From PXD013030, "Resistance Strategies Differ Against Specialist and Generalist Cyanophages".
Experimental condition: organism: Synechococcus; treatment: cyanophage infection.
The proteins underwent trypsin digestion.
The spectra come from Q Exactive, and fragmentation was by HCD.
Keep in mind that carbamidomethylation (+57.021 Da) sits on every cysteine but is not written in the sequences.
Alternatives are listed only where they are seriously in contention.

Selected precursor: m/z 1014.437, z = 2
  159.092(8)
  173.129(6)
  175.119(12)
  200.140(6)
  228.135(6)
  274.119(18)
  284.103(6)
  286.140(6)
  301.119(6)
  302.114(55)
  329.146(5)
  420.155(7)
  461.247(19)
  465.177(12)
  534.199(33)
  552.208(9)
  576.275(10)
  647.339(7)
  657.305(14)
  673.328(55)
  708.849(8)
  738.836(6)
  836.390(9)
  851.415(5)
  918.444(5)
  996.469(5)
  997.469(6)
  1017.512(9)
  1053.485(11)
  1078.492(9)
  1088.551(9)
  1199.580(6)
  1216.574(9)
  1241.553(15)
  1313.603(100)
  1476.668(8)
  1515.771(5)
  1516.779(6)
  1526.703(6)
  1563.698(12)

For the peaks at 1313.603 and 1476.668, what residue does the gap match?
Taking the difference yields 163.065, in agreement with tyrosine (Y), residue mass 163.063.

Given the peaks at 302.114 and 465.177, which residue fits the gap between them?
Observed 163.063, residue mass 163.063, matched to tyrosine (Y).

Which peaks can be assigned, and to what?
y1 +R at 175.119 | y5 at 647.339 | y8 +SFD at 996.469 | y9 +G at 1053.485 | y11 +PY at 1313.603 | y11++ at 657.305 | y12 +Y at 1476.668 | y12++ at 738.836 | y13 +S at 1563.698 | b2 +DW at 302.114 | b3 +Y at 465.177 | b4 +S at 552.208 | b2-H2O at 284.103 | b4-H2O at 534.199 | a2 at 274.119 | Imm-W at 159.092 | y8 iso1 at 997.469

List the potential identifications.
DWYSYPYGSFDEETIR, probability 0.99